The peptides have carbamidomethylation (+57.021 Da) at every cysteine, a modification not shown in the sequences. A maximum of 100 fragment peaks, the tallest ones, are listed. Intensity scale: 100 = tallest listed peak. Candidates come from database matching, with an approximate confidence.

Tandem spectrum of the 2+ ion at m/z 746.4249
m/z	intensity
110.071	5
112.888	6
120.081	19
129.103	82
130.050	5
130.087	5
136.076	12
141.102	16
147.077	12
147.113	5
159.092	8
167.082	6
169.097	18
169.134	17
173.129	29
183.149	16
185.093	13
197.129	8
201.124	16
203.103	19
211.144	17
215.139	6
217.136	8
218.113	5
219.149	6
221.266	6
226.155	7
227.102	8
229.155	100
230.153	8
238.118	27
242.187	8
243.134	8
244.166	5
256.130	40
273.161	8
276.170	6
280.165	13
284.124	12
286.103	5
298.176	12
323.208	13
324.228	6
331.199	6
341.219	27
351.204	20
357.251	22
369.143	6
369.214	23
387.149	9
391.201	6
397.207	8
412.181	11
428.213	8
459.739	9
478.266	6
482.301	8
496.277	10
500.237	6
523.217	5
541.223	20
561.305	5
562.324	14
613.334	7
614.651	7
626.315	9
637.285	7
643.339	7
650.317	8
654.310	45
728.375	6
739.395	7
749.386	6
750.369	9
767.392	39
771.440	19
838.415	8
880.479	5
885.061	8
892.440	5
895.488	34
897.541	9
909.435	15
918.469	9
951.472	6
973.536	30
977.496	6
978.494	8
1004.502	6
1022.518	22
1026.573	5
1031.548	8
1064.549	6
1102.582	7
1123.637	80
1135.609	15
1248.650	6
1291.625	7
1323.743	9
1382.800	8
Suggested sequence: APSLPEGQEIIKPL [99%]
Mods: none
Formula: C68H114N16O21
Precursor mass error: +0.5 ppm
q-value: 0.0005
Species: Saccharomyces cerevisiae
Observed mass: 1490.835 Da
Order not fixed by the main ion series: A1-P2, P5-E6, G7-E9, P13-L14
Assignments: y2 at 229.155 | y10 at 1123.637 | PEGQEI internal at 654.310 | b3 at 256.130 | b3-H2O at 238.118 | a4 at 341.219 | b4 at 369.214 | b10 at 1022.518 | y3 at 357.251 | PEGQE internal at 541.223 | b4-H2O at 351.204 | b2 at 169.097 | y2-H2O at 211.144 | a2 at 141.102 | b9 at 909.435 | b11 at 1135.609 | y10++ at 562.324 | PSL-H2O internal at 280.165 | PEG internal at 284.124 | PSL internal at 298.176 | PEGQ internal at 412.181 | y8 at 897.541 | y12 at 1323.743 | LPEG internal at 397.207 | GQEI internal at 428.213 | b10-H2O at 1004.502

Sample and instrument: The sample originates from Saccharomyces cerevisiae. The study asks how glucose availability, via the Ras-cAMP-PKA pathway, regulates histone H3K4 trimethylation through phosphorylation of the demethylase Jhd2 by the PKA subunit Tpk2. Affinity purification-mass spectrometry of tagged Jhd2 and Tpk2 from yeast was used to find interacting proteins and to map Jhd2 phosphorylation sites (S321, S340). Conditions of this sample: material: affinity-purified protein complexes from cell lysate; medium: YPD rich medium; time: grown to OD600 1.0; extract: anti-FLAG or IgG bead affinity purification, on-bead trypsin digest. Digestion was done with trypsin. The measurements used Q Exactive HF as the mass spectrometer and HCD for fragmentation.